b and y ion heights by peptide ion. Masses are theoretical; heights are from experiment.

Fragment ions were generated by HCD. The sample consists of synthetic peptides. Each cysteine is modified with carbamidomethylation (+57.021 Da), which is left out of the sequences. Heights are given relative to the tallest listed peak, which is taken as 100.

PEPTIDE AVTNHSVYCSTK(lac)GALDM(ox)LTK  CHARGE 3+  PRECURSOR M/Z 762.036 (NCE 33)
'147.113': 40 y1, '171.113': 18 b2, '248.160': 16 y2, '312.157': 15 y5^2, '361.245': 10 y3, '508.280': 14 y4, '532.786': 8 y9^2, '610.294': 12 b6, '623.307': 24 y5, '709.363': 41 b7,
'736.391': 18 y6, '807.428': 16 y7, '864.450': 100 y8, '872.426': 32 b8, '1064.566': 21 y9, '1165.613': 8 y10, '1252.645': 12 y11

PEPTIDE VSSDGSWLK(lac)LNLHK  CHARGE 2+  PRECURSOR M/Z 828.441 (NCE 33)
'147.113': 19 y1, '187.108': 34 b2, '284.172': 61 y2, '397.256': 19 y3, '511.299': 43 y4, '562.335': 9 y8^2, '624.383': 74 y5, '634.362': 11 y10^2, '735.391': 10 y12^2, '778.907': 11 y13^2,
'824.499': 100 y6, '937.583': 93 y7, '1123.662': 73 y8, '1210.694': 25 y9, '1267.716': 30 y10, '1382.743': 17 y11, '1469.775': 21 y12, '1556.807': 13 y13

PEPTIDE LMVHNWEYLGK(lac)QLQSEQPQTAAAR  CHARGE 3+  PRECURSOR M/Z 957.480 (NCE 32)
'175.119': 28 y1, '245.132': 4 b2, '246.156': 11 y2, '317.193': 13 y3, '357.698': 8 y7^2, '388.230': 10 y4, '481.259': 9 b4, '489.278': 17 y5, '537.247': 1 b8^2, '593.789': 4 b9^2,
'593.794': 4 y11^2, '595.302': 13 b5, '617.337': 10 y6, '622.300': 1 b10^2, '650.336': 4 y12^2, '714.389': 100 y7, '722.358': 1 b11^2, '781.381': 6 b6, '786.387': 8 b12^2, '842.448': 32 y8,
'842.929': 1 b13^2, '842.934': 1 y15^2, '899.476': 1 y16^2, '910.424': 16 b7, '971.490': 24 y9, '1014.996': 2 b16^2, '1058.522': 49 y10, '1073.487': 21 b8, '1138.569': 1 y19^2, '1186.571': 41 b9,
'1186.581': 41 y11, '1191.581': 1 b19^2, '1243.593': 15 b10, '1299.665': 13 y12, '1427.724': 5 y13, '1443.709': 7 b11, '1571.767': 2 b12, '1684.852': 4 b13, '1684.861': 4 y15, '1797.945': 2 y16,
'1812.910': 1 b14

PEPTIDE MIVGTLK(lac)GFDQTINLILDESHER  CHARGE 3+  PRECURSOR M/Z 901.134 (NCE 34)
'175.119': 15 y1, '245.132': 67 b2, '304.162': 9 y2, '329.151': 2 y5^2, '344.200': 10 b3, '401.222': 4 b4, '441.220': 10 y3, '443.207': 2 y7^2, '499.749': 5 y8^2, '502.269': 7 b5,
'528.253': 24 y4, '556.291': 1 y9^2, '615.353': 4 b6, '657.295': 50 y5, '682.350': 2 b12^2, '772.322': 50 y6, '784.407': 3 y13^2, '815.470': 6 b7, '841.921': 1 y14^2, '885.406': 100 y7,
'915.455': 1 y15^2, '943.966': 6 y16^2, '998.490': 68 y8, '1019.559': 3 b9, '1044.024': 4 y17^2, '1100.566': 2 y18^2, '1111.574': 28 y9, '1134.586': 3 b10, '1179.600': 2 y20^2, '1225.617': 69 y10,
'1229.135': 2 y21^2, '1262.645': 2 b11, '1338.701': 23 y11, '1439.749': 17 y12, '1567.807': 7 y13, '1682.834': 7 y14, '1829.903': 4 y15, '1886.924': 8 y16

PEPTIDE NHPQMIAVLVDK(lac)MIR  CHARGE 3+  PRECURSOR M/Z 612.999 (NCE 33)
'175.119': 100 y1, '252.109': 9 b2, '288.203': 45 y2, '396.695': 13 b7^2, '419.243': 14 y3, '608.261': 18 b5, '619.360': 25 y4, '721.345': 15 b6, '734.387': 59 y5, '792.382': 53 b7,
'833.455': 54 y6, '891.451': 40 b8, '946.539': 20 y7

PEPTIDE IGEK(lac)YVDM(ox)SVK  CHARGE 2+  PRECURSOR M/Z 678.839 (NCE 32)
'147.113': 49 y1, '171.113': 51 b2, '246.181': 7 y2, '298.141': 5 y5^2, '300.155': 37 b3, '333.213': 22 y3, '429.207': 13 y7^2, '480.249': 45 y4, '500.271': 15 b4, '529.265': 44 y8^2,
'593.787': 6 y9^2, '595.276': 61 y5, '622.297': 8 y10^2, '663.335': 13 b5, '694.344': 45 y6, '762.403': 18 b6, '857.407': 100 y7, '877.430': 3 b7, '1024.466': 13 b8, '1057.523': 23 y8,
'1186.566': 14 y9, '1243.588': 43 y10

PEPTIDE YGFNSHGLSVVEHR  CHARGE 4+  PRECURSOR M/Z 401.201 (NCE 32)
'156.593': 18 y2^2, '175.119': 87 y1, '221.092': 24 b2, '270.648': 32 y4^2, '312.178': 76 y2, '320.182': 12 y5^2, '345.189': 5 y9^3, '363.698': 8 y6^2, '374.200': 5 y10^3, '382.162': 3 b7^2,
'412.214': 15 y11^3, '420.240': 2 y7^2, '441.220': 100 y3, '448.751': 5 y8^2, '461.237': 18 y12^3, '480.244': 23 y13^3, '482.220': 8 b9^2, '517.281': 25 y9^2, '540.289': 90 y4, '560.797': 15 y10^2,
'617.818': 46 y11^2, '639.357': 13 y5, '691.352': 2 y12^2, '706.294': 1 b6, '714.339': 4 b13^2, '726.389': 19 y6, '839.473': 2 y7, '876.400': 1 b8, '896.495': 15 y8, '963.432': 3 b9,
'1062.500': 1 b10, '1161.569': 1 b11

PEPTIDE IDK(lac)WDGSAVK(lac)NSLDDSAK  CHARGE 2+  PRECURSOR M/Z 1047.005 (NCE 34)
'147.113': 13 y1, '218.150': 10 y2, '229.118': 12 b2, '305.182': 20 y3, '420.209': 28 y4, '429.234': 100 b3, '535.236': 32 y5, '615.314': 11 b4, '648.320': 10 y6, '723.349': 5 b12^2,
'735.352': 34 y7, '849.395': 53 y8, '1049.511': 73 y9, '1148.579': 28 y10, '1219.616': 23 y11, '1306.649': 16 y12, '1363.670': 42 y13, '1478.697': 39 y14, '1664.776': 17 y15

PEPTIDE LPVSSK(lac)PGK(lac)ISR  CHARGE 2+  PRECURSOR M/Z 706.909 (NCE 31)
'175.119': 86 y1, '211.144': 42 b2, '262.151': 10 y2, '310.213': 20 b3, '375.235': 9 y3, '397.245': 10 b4, '465.274': 4 y7^2, '575.351': 7 y4, '650.367': 64 y11^2, '684.393': 5 b6,
'729.425': 100 y6, '929.541': 19 y7, '1103.605': 68 y9, '1202.674': 11 y10, '1299.727': 3 y11

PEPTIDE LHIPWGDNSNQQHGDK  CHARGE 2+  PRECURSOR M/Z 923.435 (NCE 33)
'147.113': 19 y1, '251.150': 100 b2, '319.161': 6 y3, '364.234': 62 b3, '456.220': 6 y4, '741.821': 12 y13^2, '798.363': 7 y14^2, '1027.455': 10 y9, '1142.482': 4 y10, '1199.504': 15 y11,
'1385.583': 6 y12, '1482.636': 51 y13, '1595.720': 6 y14

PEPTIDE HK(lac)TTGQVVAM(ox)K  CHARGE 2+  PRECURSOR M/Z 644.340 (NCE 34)
'147.113': 32 y1, '294.148': 22 y2, '338.182': 100 b2, '365.185': 46 y3, '412.717': 29 b7^2, '725.358': 33 b6, '824.426': 51 b7, '923.495': 32 b8, '950.498': 28 y9

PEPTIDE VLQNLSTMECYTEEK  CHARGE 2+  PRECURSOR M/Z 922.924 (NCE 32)
'147.113': 43 y1, '213.160': 37 b2, '276.155': 17 y2, '341.218': 30 b3, '405.198': 15 y3, '455.261': 49 b4, '506.246': 64 y4, '568.345': 20 b5, '655.377': 6 b6, '669.309': 23 y5,
'829.340': 65 y6, '887.466': 1 b8, '958.382': 30 y7, '1016.508': 6 b9, '1089.423': 57 y8, '1190.470': 52 y9, '1277.502': 100 y10, '1390.587': 28 y11, '1504.629': 34 y12, '1569.692': 1 b13,
'1632.688': 4 y13